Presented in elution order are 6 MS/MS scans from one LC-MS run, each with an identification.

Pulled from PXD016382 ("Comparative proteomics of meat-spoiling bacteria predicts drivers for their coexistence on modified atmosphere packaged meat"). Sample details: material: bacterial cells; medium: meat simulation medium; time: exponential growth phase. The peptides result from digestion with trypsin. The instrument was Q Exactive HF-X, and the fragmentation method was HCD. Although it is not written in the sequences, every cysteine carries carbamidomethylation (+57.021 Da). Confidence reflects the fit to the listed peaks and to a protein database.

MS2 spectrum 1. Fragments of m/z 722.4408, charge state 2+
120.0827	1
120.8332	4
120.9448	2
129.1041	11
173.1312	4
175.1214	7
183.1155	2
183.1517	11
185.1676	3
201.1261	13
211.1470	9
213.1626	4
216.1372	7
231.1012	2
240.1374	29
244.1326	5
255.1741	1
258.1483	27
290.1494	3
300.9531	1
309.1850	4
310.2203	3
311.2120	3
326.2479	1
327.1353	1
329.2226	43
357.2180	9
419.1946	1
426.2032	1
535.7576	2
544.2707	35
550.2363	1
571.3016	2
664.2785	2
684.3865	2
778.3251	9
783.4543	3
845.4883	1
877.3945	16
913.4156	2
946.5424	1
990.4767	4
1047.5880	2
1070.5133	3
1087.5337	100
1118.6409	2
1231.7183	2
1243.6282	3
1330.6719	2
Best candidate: IVIATTNTTAVLAR
Chance of being right: 90%
Next best: none
Mods: none | Elemental formula: C63H114N18O20 | Theoretical neutral mass: 1442.8457 Da | Protein match: Polysaccharide biosynthesis protein (RAK27_15435, A0AAW9JU13)
Interpreted peaks:
120.0827	1	none
120.8332	4	none
120.9448	2	none
129.1041	11	none
173.1312	4	none
175.1214	7	y1
183.1155	2	none
183.1517	11	none
185.1676	3	a2
201.1261	13	none
211.1470	9	none
213.1626	4	b2
216.1372	7	none
231.1012	2	none
240.1374	29	none
244.1326	5	none
255.1741	1	none
258.1483	27	none
290.1494	3	none
300.9531	1	none
309.1850	4	none
310.2203	3	none
311.2120	3	none
326.2479	1	b3
327.1353	1	none
329.2226	43	none
357.2180	9	none
419.1946	1	none
426.2032	1	none
535.7576	2	none
544.2707	35	none
550.2363	1	none
571.3016	2	none
664.2785	2	none
684.3865	2	none
778.3251	9	none
783.4543	3	none
845.4883	1	y8
877.3945	16	none
913.4156	2	none
946.5424	1	y9
990.4767	4	none
1047.5880	2	y10
1070.5133	3	none
1087.5337	100	none
1118.6409	2	y11
1231.7183	2	y12
1243.6282	3	none
1330.6719	2	none
Further peaks fit a co-eluting peptide: ISGVPIVNNMEDR, 2+, precursor 722.38. Ions: b2 201.13, b3 258.15, y2 290.15, b4 357.22, y3 419.19, y4 550.24, y5 664.28, y6 778.33, y7 877.39, y8 990.48, y9 1087.53, y11 1243.63

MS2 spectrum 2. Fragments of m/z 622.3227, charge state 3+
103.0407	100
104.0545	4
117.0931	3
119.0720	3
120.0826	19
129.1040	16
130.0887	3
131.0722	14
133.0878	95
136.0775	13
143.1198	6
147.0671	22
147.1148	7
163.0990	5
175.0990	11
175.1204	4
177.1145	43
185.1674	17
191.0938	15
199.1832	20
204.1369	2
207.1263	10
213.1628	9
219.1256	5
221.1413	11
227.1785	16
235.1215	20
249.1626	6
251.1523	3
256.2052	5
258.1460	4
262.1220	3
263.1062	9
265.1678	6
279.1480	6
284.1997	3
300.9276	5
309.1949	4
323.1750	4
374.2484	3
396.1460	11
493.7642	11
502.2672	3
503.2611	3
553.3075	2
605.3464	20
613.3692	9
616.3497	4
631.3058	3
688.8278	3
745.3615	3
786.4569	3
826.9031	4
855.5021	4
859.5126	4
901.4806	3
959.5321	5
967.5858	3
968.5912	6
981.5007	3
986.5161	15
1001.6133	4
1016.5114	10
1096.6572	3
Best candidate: IVYLDSGMPFEHSITR
Chance of being right: 90%
Next best: none
Mods: none | Elemental formula: C84H129N21O25S | Theoretical neutral mass: 1863.9189 Da | Protein match: GntR family transcriptional regulator (RAK27_14740, A0AAW9K8V1)
Interpreted peaks:
103.0407	100	none
104.0545	4	imm(M)
117.0931	3	none
119.0720	3	none
120.0826	19	imm(F)
129.1040	16	none
130.0887	3	none
131.0722	14	none
133.0878	95	none
136.0775	13	imm(Y)
143.1198	6	none
147.0671	22	none
147.1148	7	none
163.0990	5	none
175.0990	11	none
175.1204	4	y1
177.1145	43	none
185.1674	17	a2
191.0938	15	none
199.1832	20	none
204.1369	2	none
207.1263	10	none
213.1628	9	b2
219.1256	5	none
221.1413	11	none
227.1785	16	none
235.1215	20	none
249.1626	6	none
251.1523	3	none
256.2052	5	none
258.1460	4	none
262.1220	3	none
263.1062	9	none
265.1678	6	none
279.1480	6	none
284.1997	3	none
300.9276	5	none
309.1949	4	none
323.1750	4	none
374.2484	3	none
396.1460	11	none
493.7642	11	y8++
502.2672	3	none
503.2611	3	none
553.3075	2	none
605.3464	20	none
613.3692	9	none
616.3497	4	none
631.3058	3	y11++
688.8278	3	y12++
745.3615	3	y13++
786.4569	3	none
826.9031	4	y14++
855.5021	4	none
859.5126	4	none
901.4806	3	none
959.5321	5	none
967.5858	3	none
968.5912	6	none
981.5007	3	none
986.5161	15	y8
1001.6133	4	none
1016.5114	10	none
1096.6572	3	none

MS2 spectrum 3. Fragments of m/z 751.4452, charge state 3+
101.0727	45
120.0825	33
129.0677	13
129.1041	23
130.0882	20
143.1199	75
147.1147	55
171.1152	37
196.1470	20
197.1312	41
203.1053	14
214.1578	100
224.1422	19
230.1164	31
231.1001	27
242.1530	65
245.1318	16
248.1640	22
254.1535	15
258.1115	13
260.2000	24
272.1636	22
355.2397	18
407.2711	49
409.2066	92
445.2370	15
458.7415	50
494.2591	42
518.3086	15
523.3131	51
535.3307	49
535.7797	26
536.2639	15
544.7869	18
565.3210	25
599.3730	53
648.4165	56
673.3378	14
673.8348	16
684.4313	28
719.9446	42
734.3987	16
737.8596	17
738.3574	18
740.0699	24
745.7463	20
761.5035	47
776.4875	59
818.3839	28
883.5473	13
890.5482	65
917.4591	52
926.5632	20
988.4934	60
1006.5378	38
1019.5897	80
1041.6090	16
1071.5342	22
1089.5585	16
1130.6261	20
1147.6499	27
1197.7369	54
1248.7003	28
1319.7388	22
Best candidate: GITESNVLAGLPIGIKDNIVTK
Chance of being right: 90%
Next best: none
Mods: none | Elemental formula: C100H174N26O32 | Theoretical neutral mass: 2251.2787 Da | Protein match: Glutamyl-tRNA(Gln) amidotransferase subunit A (gatA, A0AAW9K2H9)
Interpreted peaks:
101.0727	45	none
120.0825	33	none
129.0677	13	none
129.1041	23	y1-H2O
130.0882	20	y1-NH3
143.1199	75	a2
147.1147	55	y1
171.1152	37	b2
196.1470	20	none
197.1312	41	none
203.1053	14	none
214.1578	100	none
224.1422	19	none
230.1164	31	none
231.1001	27	none
242.1530	65	none
245.1318	16	none
248.1640	22	y2
254.1535	15	b3-H2O
258.1115	13	none
260.2000	24	none
272.1636	22	b3
355.2397	18	none
407.2711	49	none
409.2066	92	none
445.2370	15	none
458.7415	50	none
494.2591	42	none
518.3086	15	none
523.3131	51	none
535.3307	49	none
535.7797	26	none
536.2639	15	none
544.7869	18	none
565.3210	25	none
599.3730	53	y11++
648.4165	56	none
673.3378	14	none
673.8348	16	none
684.4313	28	y13++
719.9446	42	y14++
734.3987	16	none
737.8596	17	none
738.3574	18	none
740.0699	24	none
745.7463	20	none
761.5035	47	none
776.4875	59	y15++
818.3839	28	none
883.5473	13	none
890.5482	65	none
917.4591	52	none
926.5632	20	y18++
988.4934	60	none
1006.5378	38	none
1019.5897	80	none
1041.6090	16	y20++
1071.5342	22	none
1089.5585	16	none
1130.6261	20	none
1147.6499	27	none
1197.7369	54	y11
1248.7003	28	b13-NH3
1319.7388	22	none
Further peaks fit a co-eluting peptide: QIINNHDVATQEELLQFLK, 3+, precursor 751.74. Ions: b2 242.15, y2 260.20, b3 355.24, y3 407.27, y4 535.33, y5 648.42, y6 761.50, y7 890.55, y8 1019.59, y9 1147.65, y11 1319.74

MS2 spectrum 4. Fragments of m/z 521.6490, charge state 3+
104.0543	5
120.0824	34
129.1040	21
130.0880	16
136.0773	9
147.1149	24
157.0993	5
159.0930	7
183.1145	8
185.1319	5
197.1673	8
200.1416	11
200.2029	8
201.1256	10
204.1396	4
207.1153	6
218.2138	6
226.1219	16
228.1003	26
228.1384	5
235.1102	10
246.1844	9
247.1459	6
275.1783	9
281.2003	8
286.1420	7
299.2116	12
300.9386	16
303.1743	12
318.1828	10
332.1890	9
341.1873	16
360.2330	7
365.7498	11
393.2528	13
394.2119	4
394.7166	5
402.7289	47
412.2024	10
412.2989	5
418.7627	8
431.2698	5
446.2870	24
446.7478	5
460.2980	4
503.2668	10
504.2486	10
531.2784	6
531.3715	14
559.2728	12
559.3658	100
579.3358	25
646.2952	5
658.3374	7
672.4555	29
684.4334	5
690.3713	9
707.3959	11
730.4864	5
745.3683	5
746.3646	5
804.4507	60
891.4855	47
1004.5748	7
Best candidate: KAVFIISPQWFVK
Chance of being right: 99%
Next best: none
Mods: none | Elemental formula: C79H119N17O16 | Theoretical neutral mass: 1561.9021 Da
Interpreted peaks:
104.0543	5	none
120.0824	34	imm(F)
129.1040	21	y1-H2O
130.0880	16	y1-NH3
136.0773	9	none
147.1149	24	y1
157.0993	5	none
159.0930	7	imm(W)
183.1145	8	b2-NH3
185.1319	5	none
197.1673	8	none
200.1416	11	b2
200.2029	8	none
201.1256	10	internal-IS
204.1396	4	none
207.1153	6	none
218.2138	6	none
226.1219	16	internal-PQ
228.1003	26	none
228.1384	5	none
235.1102	10	none
246.1844	9	y2
247.1459	6	internal-VF
275.1783	9	none
281.2003	8	b3-H2O
286.1420	7	none
299.2116	12	b3
300.9386	16	none
303.1743	12	none
318.1828	10	internal-AVF
332.1890	9	none
341.1873	16	none
360.2330	7	internal-VFI
365.7498	11	none
393.2528	13	y3
394.2119	4	y6-NH3++
394.7166	5	none
402.7289	47	y6++
412.2024	10	internal-PQW
412.2989	5	none
418.7627	8	none
431.2698	5	internal-AVFI
446.2870	24	b4
446.7478	5	none
460.2980	4	none
503.2668	10	none
504.2486	10	none
531.2784	6	none
531.3715	14	a5
559.2728	12	internal-PQWF
559.3658	100	b5
579.3358	25	y4
646.2952	5	none
658.3374	7	none
672.4555	29	b6
684.4334	5	none
690.3713	9	y5-NH3
707.3959	11	y5
730.4864	5	none
745.3683	5	none
746.3646	5	none
804.4507	60	y6
891.4855	47	y7
1004.5748	7	y8

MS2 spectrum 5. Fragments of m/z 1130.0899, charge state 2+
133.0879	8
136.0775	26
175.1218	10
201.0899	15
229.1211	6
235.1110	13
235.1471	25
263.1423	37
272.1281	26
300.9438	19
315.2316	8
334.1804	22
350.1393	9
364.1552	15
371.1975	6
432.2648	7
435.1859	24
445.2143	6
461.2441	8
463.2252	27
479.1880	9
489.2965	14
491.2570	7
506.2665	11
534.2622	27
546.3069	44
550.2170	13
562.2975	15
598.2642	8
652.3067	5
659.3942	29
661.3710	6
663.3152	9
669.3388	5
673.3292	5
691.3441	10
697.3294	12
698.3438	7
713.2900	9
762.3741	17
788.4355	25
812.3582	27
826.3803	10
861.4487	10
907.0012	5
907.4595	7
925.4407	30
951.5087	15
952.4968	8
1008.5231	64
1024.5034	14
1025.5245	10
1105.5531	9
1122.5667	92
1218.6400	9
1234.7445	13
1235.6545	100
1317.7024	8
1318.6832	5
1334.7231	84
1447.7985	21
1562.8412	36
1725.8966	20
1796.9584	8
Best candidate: VYAEAYDIVLNGYELGGGSLR
Chance of being right: 99%
Next best: none
Mods: none | Elemental formula: C102H155N25O33 | Theoretical neutral mass: 2258.1219 Da | Protein match: Aspartate--tRNA(Asp/Asn) ligase (aspS, A0AAW9K0X2)
Interpreted peaks:
133.0879	8	none
136.0775	26	imm(Y)
175.1218	10	y1
201.0899	15	internal-AE
229.1211	6	internal-DI
235.1110	13	internal-YA
235.1471	25	a2
263.1423	37	b2
272.1281	26	internal-AEA
300.9438	19	none
315.2316	8	none
334.1804	22	b3
350.1393	9	internal-AYD
364.1552	15	internal-YAE
371.1975	6	none
432.2648	7	y4
435.1859	24	none
445.2143	6	b4-H2O
461.2441	8	none
463.2252	27	b4
479.1880	9	none
489.2965	14	none
491.2570	7	internal-YDIV
506.2665	11	a5
534.2622	27	b5
546.3069	44	y6
550.2170	13	none
562.2975	15	none
598.2642	8	none
652.3067	5	none
659.3942	29	y7
661.3710	6	none
663.3152	9	none
669.3388	5	none
673.3292	5	none
691.3441	10	none
697.3294	12	b6
698.3438	7	none
713.2900	9	none
762.3741	17	none
788.4355	25	y8
812.3582	27	b7
826.3803	10	none
861.4487	10	none
907.0012	5	none
907.4595	7	none
925.4407	30	b8
951.5087	15	y9
952.4968	8	none
1008.5231	64	y10
1024.5034	14	b9
1025.5245	10	none
1105.5531	9	none
1122.5667	92	y11
1218.6400	9	none
1234.7445	13	none
1235.6545	100	y12
1317.7024	8	y13-NH3
1318.6832	5	none
1334.7231	84	y13
1447.7985	21	y14
1562.8412	36	y15
1725.8966	20	y16
1796.9584	8	none

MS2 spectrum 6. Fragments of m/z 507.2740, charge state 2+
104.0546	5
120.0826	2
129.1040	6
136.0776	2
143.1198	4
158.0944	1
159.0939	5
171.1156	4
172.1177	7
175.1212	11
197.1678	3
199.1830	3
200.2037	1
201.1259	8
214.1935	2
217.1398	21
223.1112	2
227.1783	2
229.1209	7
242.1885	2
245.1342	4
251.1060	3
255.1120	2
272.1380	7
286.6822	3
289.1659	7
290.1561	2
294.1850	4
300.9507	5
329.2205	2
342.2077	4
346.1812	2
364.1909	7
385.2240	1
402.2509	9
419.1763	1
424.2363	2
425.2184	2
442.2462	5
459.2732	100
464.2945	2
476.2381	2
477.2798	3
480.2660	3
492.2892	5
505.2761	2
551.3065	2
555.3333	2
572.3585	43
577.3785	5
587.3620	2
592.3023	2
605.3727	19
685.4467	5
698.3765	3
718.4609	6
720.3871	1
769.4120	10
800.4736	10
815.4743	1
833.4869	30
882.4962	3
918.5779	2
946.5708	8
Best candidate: MLAFAWFK
Chance of being right: 90%
Next best: none
Mods: none | Elemental formula: C52H72N10O9S | Theoretical neutral mass: 1012.5204 Da | Protein match: Uncharacterized protein (RAK27_03275, A0AAW9JSW1)
Interpreted peaks:
104.0546	5	imm(M)
120.0826	2	imm(F)
129.1040	6	y1-H2O
136.0776	2	none
143.1198	4	none
158.0944	1	none
159.0939	5	imm(W)
171.1156	4	none
172.1177	7	none
175.1212	11	none
197.1678	3	none
199.1830	3	none
200.2037	1	none
201.1259	8	none
214.1935	2	none
217.1398	21	a2
223.1112	2	none
227.1783	2	none
229.1209	7	none
242.1885	2	none
245.1342	4	b2
251.1060	3	none
255.1120	2	none
272.1380	7	none
286.6822	3	none
289.1659	7	none
290.1561	2	none
294.1850	4	y2
300.9507	5	none
329.2205	2	none
342.2077	4	none
346.1812	2	none
364.1909	7	none
385.2240	1	none
402.2509	9	none
419.1763	1	none
424.2363	2	none
425.2184	2	none
442.2462	5	none
459.2732	100	none
464.2945	2	none
476.2381	2	none
477.2798	3	none
480.2660	3	y3
492.2892	5	none
505.2761	2	none
551.3065	2	y4
555.3333	2	none
572.3585	43	none
577.3785	5	none
587.3620	2	none
592.3023	2	none
605.3727	19	none
685.4467	5	none
698.3765	3	y5
718.4609	6	none
720.3871	1	none
769.4120	10	y6
800.4736	10	none
815.4743	1	none
833.4869	30	none
882.4962	3	y7
918.5779	2	none
946.5708	8	none